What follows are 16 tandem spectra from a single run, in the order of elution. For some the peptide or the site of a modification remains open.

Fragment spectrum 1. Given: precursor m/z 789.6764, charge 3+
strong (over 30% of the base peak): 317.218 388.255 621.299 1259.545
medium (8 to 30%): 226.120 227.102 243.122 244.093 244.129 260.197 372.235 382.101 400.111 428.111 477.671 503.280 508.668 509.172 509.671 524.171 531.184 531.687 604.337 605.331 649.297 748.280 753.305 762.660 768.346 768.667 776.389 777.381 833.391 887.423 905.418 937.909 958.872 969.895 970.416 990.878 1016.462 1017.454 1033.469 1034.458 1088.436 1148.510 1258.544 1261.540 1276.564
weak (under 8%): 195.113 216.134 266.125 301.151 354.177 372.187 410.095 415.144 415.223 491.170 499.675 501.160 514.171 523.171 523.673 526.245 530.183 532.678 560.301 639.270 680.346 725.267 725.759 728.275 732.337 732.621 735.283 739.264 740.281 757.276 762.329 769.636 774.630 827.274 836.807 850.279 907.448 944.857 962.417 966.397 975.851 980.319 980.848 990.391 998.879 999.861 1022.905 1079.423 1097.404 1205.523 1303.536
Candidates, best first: {"KDQGGYTM[+15.9949]H[+57.0215]QDQEGDTDAGLK": "medium, 70%", "another sequence or form": "very low, 30%"}
Fragment assignments: a(2) (216.134), b(2)-H2O (226.120), b(2)-NH3 (227.102), int(DAG) (244.093), b(2) (244.129), y(2) (260.197), y(3) (317.218), b(3)-H2O (354.177), b(3) (372.187), y(4) (388.255), y(5) (503.280), y(6) (604.337), a(6) (621.299), b(6) (649.297), b(7)-H2O (732.337), precursor-CH4SO+++ (768.346), y(8) (776.389), y(9)-H2O (887.423), y(9) (905.418), y(17)-CH4SO++ (937.909), y(17)++ (969.895), b(17)++ (990.391), y(10)-NH3 (1016.462), y(10) (1033.469), y(11) (1148.510), y(12)-H2O (1258.544), y(12)-NH3 (1259.545), y(12) (1276.564)

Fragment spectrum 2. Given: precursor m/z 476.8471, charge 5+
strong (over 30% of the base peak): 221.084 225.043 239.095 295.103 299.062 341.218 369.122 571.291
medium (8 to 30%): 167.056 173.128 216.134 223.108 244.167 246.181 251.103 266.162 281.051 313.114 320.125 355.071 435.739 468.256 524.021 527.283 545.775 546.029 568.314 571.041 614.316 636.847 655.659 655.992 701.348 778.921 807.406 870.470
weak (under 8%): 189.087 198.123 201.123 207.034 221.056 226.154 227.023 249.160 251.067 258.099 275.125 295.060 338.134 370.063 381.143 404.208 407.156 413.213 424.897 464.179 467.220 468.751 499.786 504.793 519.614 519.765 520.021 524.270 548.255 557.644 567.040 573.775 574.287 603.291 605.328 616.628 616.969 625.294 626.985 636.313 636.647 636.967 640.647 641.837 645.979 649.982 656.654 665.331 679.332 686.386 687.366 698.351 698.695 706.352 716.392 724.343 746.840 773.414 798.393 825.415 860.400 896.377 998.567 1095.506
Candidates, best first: {"VTSKC[+47.9847]GSLGNIHHKPGGGQVEVK": "medium, 75%", "another sequence or form": "very low, 25%"}
Fragment assignments: a(2) (173.128), b(2) (201.123), y(2) (246.181), b(5)-H2O++ (275.125), y(12)+++ (424.897), y(9)++ (435.739), y(10)++ (499.786), y(15)+++ (519.614), y(11)++ (568.314), y(18)+++ (605.328), b(19)+++ (636.313), b(19)+++ isotope (636.647), y(12)++ (636.847), y(19)+++ (655.659), y(19)+++ isotope (655.992), y(20)+++ (698.351), y(7) (716.392), y(8) (773.414), y(15)++ (778.921), y(9) (870.470), y(10) (998.567)

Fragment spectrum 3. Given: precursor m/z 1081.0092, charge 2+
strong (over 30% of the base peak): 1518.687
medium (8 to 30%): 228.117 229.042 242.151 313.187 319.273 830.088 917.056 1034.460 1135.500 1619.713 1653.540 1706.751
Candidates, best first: {"IQAAASTPTNATAASD[+57.0215]ANTGDR": "very low, 20%", "IQAAASTPTNATAASDANTGD[+57.0215]R": "very low, 20%", "another sequence or form": "low, 60%"}
Too few site-determining ions to place the modification firmly.
Fragment assignments (top candidate): b(2) (242.151), b(3) (313.187), y(10) (1034.460), y(11) (1135.500), y(15) (1518.687), y(16) (1619.713), y(17) (1706.751)

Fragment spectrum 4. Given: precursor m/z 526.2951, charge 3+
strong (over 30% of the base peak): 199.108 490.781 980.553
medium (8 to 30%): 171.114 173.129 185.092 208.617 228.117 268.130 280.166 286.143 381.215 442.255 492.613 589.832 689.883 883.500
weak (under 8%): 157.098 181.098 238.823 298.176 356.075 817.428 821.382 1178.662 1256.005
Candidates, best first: {"TPSLPTPPTREPK[+27.9949]K": "very low, 35%", "another sequence or form": "medium, 65%"}
Fragment assignments: int(PS-CO) (157.098), a(2) (171.114), b(2)-H2O (181.098), int(PS) (185.092), b(2) (199.108), b(3)-H2O (268.130), int(PSL-H2O) (280.166), b(3) (286.143), int(PSL) (298.176), b(4)-H2O (381.215), y(7)++ (442.255), y(8)++ (490.781), y(13)+++ (492.613), y(10)++ (589.832), y(12)++ (689.883), y(7) (883.500), y(8) (980.553), y(10) (1178.662)

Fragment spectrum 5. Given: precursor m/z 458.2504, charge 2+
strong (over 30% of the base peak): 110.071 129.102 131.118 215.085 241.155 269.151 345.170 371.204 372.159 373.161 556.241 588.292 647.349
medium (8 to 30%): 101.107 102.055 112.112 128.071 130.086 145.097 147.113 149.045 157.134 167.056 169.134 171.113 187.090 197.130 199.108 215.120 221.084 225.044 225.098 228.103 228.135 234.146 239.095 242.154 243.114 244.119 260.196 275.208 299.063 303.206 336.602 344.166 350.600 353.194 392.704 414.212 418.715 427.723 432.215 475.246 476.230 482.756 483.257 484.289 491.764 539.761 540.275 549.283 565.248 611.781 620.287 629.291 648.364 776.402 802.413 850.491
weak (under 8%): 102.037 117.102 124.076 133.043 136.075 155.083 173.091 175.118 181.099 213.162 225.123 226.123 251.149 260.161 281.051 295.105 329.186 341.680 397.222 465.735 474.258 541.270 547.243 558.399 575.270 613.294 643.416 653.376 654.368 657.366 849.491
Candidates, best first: {"[+26.0157]-IEYIHSK": "fairly high, 85%", "another sequence or form": "very low, 15%"}
Fragment assignments: imm(K) (101.107), imm(E) (102.055), imm(H) (110.071), a(1) (112.112), y(1)-H2O (129.102), y(1)-NH3 (130.086), imm(Y) (136.075), y(1) (147.113), y(2) (234.146), a(2) (241.155), b(2) (269.151), b(5)++ (341.680), y(3)-H2O (353.194), y(3) (371.204), int(YIH) (414.212), b(3) (432.215), y(4) (484.289), y(5) (647.349), y(6) (776.402)

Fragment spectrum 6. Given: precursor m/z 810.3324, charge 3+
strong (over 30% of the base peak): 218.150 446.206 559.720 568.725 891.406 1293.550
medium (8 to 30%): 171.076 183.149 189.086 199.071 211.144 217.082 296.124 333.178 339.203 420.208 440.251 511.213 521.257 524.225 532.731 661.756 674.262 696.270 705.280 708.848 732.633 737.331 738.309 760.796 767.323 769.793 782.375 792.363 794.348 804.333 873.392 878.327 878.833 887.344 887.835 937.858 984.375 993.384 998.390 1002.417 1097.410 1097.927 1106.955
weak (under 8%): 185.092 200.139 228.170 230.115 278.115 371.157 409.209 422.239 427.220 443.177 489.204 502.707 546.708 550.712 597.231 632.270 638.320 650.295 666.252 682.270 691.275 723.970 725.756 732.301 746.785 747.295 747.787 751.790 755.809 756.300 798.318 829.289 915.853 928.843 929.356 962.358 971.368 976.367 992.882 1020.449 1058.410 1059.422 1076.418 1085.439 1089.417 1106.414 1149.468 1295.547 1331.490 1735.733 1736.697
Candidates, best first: {"ESPLQTPTEDGSEEPGSETSDAK plus a calcium ion in place of two protons (+37.947 Da), site not determined": "fairly high, 90%"}
Fragment assignments: int(PL-CO) (183.149), int(SP) (185.092), a(2) (189.086), b(2)-H2O (199.071), y(2)-H2O (200.139), int(PL) (211.144), b(2) (217.082), y(2) (218.150), int(QT) (230.115), b(3)-H2O (296.124), y(3) (333.178), int(PLQ) (339.203), int(EPGS) (371.157), b(4)-H2O (409.209), y(4) (420.208), b(4) (427.220), int(PLQT) (440.251), int(SEEP) (443.177), y(9)++ (446.206), y(5) (521.257), b(6)-H2O (638.320), y(6) (650.295), y(14)-NH3++ (696.270), y(7) (737.331), y(21)+++ (738.309), y(8) (794.348), precursor-H2O+++ (804.333), y(9)-H2O (873.392), y(17)-H2O++ (878.327), y(17)-H2O++ isotope (878.833), y(17)++ (887.344), y(9) (891.406), y(18)-H2O++ (928.843), y(18)++ (937.858), y(19)-H2O++ (992.882), y(19)-NH3++ (993.384), y(10) (1020.449), y(21)++ (1106.955), y(13) (1293.550)

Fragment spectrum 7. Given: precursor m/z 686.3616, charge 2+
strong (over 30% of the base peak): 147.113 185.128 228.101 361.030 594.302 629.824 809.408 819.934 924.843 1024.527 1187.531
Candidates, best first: {"IAYSKD[+57.0215]FETLK": "low, 40%", "IAYSKDFE[+57.0215]TLK": "very low, 30%", "another sequence or form": "very low, 30%"}
Too few site-determining ions to place the modification firmly.
Fragment assignments (top candidate): y(1) (147.113), b(2) (185.128), y(9)++ (594.302), y(10)++ (629.824), y(6) (809.408), y(8) (1024.527)

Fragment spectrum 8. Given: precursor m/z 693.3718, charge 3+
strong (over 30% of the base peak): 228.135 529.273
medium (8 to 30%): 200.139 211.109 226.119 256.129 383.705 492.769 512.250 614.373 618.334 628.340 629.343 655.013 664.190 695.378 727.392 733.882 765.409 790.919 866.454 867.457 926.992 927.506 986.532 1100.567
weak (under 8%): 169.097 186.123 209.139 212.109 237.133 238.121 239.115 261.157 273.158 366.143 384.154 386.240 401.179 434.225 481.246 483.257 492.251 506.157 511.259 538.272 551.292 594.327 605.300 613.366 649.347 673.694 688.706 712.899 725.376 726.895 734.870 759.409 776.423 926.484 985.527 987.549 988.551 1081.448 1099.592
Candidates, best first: {"VQSK[+57.0215]IGSLDNITHVPGGGNK": "very low, 25%", "VQSKIGSLD[+57.0215]NITHVPGGGNK": "very low, 15%", "another sequence or form": "low, 60%"}
Too few site-determining ions to place the modification firmly.
Fragment assignments (top candidate): a(2) (200.139), b(2)-NH3 (211.109), b(2)-NH3 isotope (212.109), b(2) (228.135), y(2) (261.157), int(SK[+57.0215]I) (386.240), b(4)-NH3 (483.257), y(6)-NH3 (512.250), y(6) (529.273), b(5) (613.366), y(7) (628.340), y(8) (765.409), y(9) (866.454), b(9) (985.527), b(10) (1099.592)

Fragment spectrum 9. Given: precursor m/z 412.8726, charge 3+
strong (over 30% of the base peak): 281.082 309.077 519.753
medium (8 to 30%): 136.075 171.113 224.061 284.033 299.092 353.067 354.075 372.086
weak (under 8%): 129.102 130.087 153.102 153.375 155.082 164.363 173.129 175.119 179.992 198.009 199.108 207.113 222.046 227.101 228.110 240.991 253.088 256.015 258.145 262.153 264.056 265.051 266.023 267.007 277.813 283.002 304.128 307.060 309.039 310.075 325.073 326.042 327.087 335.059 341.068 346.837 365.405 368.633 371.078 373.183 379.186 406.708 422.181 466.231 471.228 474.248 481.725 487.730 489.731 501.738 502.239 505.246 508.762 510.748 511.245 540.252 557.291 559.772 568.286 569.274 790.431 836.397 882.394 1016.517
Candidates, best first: {"TPPEAIALC[+57.0215]SR with a sodium ion in place of a proton (+21.982 Da); the site is not settled": "fairly high, 90%"}
Fragment assignments: a(2) (171.113), y(1) (175.119), b(2) (199.108), y(2) (262.153), y(9)+++ (346.837), y(3) (422.181), y(8)++ (471.228), y(9)-H2O++ (510.748), y(9)-NH3++ (511.245), y(9)++ (519.753), y(10)-NH3++ (559.772), y(10)++ (568.286), y(7) (790.431)

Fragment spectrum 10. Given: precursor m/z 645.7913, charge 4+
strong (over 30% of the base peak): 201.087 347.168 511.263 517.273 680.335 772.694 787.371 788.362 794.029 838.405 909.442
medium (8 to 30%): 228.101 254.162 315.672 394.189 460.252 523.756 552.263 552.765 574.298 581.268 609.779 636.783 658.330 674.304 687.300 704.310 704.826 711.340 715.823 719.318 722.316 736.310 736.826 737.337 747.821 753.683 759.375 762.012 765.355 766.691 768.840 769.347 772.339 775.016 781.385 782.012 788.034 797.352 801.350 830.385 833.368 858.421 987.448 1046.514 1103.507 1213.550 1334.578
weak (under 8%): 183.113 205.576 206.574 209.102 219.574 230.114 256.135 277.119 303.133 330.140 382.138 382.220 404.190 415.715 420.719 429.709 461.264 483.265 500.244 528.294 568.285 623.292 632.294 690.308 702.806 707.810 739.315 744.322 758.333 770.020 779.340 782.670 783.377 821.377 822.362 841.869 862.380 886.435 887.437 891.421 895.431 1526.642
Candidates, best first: {"AEPRQEFEVM[+15.9949]EDH[+57.0215]AGTYGLGDR": "very low, 35%", "AEPRQEFEVM[+15.9949]ED[+57.0215]HAGTYGLGDR": "very low, 25%", "AEPRQEFEVM[+15.9949]E[+57.0215]DHAGTYGLGDR": "very low, 15%", "another sequence or form": "very low, 25%"}
Too few site-determining ions to place the modification firmly.
Fragment assignments (top candidate): b(2) (201.087), int(AGT) (230.114), int(PR) (254.162), int(EF) (277.119), y(3)-NH3 (330.140), y(3) (347.168), int(PRQ) (382.220), b(7)++ (429.709), y(4) (460.252), y(5)-NH3 (500.244), int(EPRQ) (511.263), y(5) (517.273), y(10)++ (552.263), y(10)++ isotope (552.765), y(11)++ (609.779), int(PRQEF) (658.330), y(12)++ (674.304), y(6) (680.335), b(6) (711.340), y(13)-CH4SO++ (715.823), b(12)++ (739.315), y(13)++ (747.821), y(14)-CH4SO++ (765.355), y(7) (781.385), int(PRQEFE) (787.371), y(20)+++ (794.029), y(14)++ (797.352), y(8)-NH3 (821.377), y(8) (838.405), y(9) (909.442), b(8) (987.448)

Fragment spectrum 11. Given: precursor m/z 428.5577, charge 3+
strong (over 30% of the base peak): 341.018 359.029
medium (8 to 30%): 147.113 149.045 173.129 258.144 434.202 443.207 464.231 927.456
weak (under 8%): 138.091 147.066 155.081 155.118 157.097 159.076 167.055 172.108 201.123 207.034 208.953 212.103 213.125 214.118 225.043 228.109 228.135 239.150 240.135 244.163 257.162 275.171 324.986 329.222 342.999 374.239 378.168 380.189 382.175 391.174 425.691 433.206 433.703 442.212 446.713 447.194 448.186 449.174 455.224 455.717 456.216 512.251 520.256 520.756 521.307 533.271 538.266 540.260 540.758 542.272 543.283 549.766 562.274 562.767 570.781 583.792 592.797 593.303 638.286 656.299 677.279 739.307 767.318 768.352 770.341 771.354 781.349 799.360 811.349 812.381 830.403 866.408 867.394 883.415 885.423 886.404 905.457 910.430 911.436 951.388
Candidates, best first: {"VTGVPGTEFVQK and a sodium ion in place of a proton (+21.982 Da), position not fixed by the fragments": "fairly high, 90%"}
Fragment assignments: y(2)++ (138.091), y(1) (147.113), a(2) (173.129), b(2) (201.123), b(3)-H2O (240.135), y(2)-H2O (257.162), b(3) (258.144), y(2) (275.171), y(3) (374.239), y(8)-H2O++ (455.224), y(8)-NH3++ (455.717), y(8)++ (464.231), y(4) (521.307), y(10)-H2O++ (533.271), y(10)++ (542.272), y(11)-H2O++ (583.792), y(11)++ (592.797), y(11)++ isotope (593.303), y(7) (830.403), b(9) (910.430), y(8) (927.456)

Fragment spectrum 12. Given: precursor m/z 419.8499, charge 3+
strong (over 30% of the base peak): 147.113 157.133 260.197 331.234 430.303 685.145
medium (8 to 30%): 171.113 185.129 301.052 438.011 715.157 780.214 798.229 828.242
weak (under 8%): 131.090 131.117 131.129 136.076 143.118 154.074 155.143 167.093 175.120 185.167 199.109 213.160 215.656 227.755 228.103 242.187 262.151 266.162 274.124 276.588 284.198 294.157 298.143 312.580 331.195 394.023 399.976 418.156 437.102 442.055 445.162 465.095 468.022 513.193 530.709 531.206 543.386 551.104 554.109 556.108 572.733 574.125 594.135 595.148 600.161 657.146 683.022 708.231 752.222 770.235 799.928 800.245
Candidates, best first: {"LC[+57.0215]DSGELVAIK with an iron(III) ion in place of three protons (+52.911 Da); the site is not settled": "fairly high, 90%"}
Fragment assignments: int(VA-CO) (143.118), y(1) (147.113), int(AI-CO) (157.133), int(VA) (171.113), int(AI) (185.129), int(LV-CO) (185.167), int(LV) (213.160), y(4)++ (215.656), y(2)-H2O (242.187), y(2) (260.197), b(2) (274.124), int(LVA) (284.198), y(3) (331.234), y(4) (430.303), y(5) (543.386), y(10)++ (572.733), b(6) (715.157), a(7) (800.245), b(7) (828.242)

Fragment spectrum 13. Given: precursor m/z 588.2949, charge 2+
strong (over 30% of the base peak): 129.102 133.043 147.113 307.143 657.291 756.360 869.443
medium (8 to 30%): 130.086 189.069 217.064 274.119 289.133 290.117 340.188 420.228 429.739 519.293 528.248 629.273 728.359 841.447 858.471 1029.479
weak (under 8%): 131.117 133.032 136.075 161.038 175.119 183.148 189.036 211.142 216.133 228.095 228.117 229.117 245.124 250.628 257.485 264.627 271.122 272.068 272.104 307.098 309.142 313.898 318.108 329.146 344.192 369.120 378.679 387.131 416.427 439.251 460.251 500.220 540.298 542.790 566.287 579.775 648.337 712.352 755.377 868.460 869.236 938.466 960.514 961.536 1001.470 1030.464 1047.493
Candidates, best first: {"M[+15.9949]S[-18.0106]TPIEVLC[+57.0215]K": "medium, 80%", "M[+15.9949]ST[-18.0106]PIEVLC[+57.0215]K": "very low, 10%"}
Too few site-determining ions to place the modification firmly.
Fragment assignments (top candidate): y(1)-H2O (129.102), y(1)-NH3 (130.086), imm(C(cam)) (133.043), y(1) (147.113), int(PI-CO) (183.148), a(2) (189.069), int(PI) (211.142), b(2) (217.064), int(EV) (229.117), int(LC[+57.0215]) (274.119), y(2)-H2O (289.133), a(3) (290.117), y(2) (307.143), b(3) (318.108), int(PIE) (340.188), y(3) (420.228), y(7)++ (429.739), y(4) (519.293), b(5) (528.248), precursor-NH3++ (579.775), y(5) (648.337), b(6) (657.291), a(7) (728.359), b(7) (756.360), y(7)-NH3 (841.447), y(7) (858.471), b(8) (869.443), b(9) (1029.479)

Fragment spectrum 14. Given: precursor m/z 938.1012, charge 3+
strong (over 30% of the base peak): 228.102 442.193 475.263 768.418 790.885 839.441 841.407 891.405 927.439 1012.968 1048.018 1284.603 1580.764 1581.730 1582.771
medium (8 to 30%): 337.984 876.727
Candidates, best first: {"EGTTAEEAGIGDTPSLEDEAAGHVTQAR": "fairly high, 90%"}
Fragment assignments: b(5)-H2O (442.193), y(4) (475.263), y(7) (768.418), y(15)++ (790.885), y(8) (839.441), y(16)++ (841.407), y(18)++ (927.439), y(21)++ (1048.018), y(15) (1580.764)

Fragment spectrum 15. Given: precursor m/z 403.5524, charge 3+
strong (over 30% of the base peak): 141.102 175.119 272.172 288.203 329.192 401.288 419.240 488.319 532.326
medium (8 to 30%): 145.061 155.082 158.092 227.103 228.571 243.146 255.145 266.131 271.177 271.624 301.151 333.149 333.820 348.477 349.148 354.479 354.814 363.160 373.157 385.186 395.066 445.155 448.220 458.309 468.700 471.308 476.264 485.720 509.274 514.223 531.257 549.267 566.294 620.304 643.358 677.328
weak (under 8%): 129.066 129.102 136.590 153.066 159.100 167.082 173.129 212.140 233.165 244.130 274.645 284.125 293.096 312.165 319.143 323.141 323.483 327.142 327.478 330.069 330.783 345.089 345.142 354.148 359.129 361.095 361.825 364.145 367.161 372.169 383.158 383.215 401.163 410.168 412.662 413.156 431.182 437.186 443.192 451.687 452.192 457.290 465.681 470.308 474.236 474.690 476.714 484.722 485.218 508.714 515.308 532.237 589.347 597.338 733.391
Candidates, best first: {"KD[+57.0215]FTQLFPR": "low, 55%", "K[+57.0215]DFTQLFPR": "very low, 10%", "[+57.0215]-KDFTQLFPR": "very low, 10%", "another sequence or form": "very low, 25%"}
Too few site-determining ions to place the modification firmly.
Fragment assignments (top candidate): y(2)++ (136.590), y(1)-NH3 (158.092), y(1) (175.119), y(2)-NH3 (255.145), b(4)-H2O++ (266.131), y(2) (272.172), b(2)-NH3 (284.125), b(2) (301.151), y(3) (419.240), b(3) (448.220), b(4)-H2O (531.257), b(4)-NH3 (532.237), y(4) (532.326), b(4) (549.267), y(5)-NH3 (643.358), b(5) (677.328)

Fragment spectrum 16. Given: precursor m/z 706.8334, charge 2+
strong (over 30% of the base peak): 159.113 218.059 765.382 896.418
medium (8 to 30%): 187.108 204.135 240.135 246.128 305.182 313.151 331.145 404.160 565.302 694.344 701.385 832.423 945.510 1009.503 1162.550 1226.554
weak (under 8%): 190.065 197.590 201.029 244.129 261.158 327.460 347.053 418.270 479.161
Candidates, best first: {"SVGC[+57.0215]IMAEM[+15.9949]ITGK": "low, 50%", "SVGC[+57.0215]IMAEM[+15.9949]LTGK": "low, 50%"}
The I/L forms fit the peaks equally well.
Fragment assignments (top candidate): a(2) (159.113), b(2) (187.108), int(GC[+57.0215]-CO) (190.065), y(2) (204.135), int(GC[+57.0215]) (218.059), b(3) (244.129), y(3) (305.182), int(GC[+57.0215]I) (331.145), b(4) (404.160), y(4) (418.270), int(MAEM[+15.9949]) (479.161), y(5) (565.302), y(6) (694.344), y(7)-CH4SO (701.385), y(7) (765.382), y(8)-CH4SO (832.423), y(8) (896.418), y(9)-CH4SO (945.510), y(9) (1009.503), y(11) (1226.554)

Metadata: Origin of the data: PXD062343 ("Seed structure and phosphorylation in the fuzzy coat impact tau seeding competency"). Sample species: Homo sapiens. Sample conditions: treatment: GSK3 beta + SAPK4 (MAPK13) + CK1 delta kinases. Protease used: trypsin. Measured on Orbitrap Exploris 480 (HCD).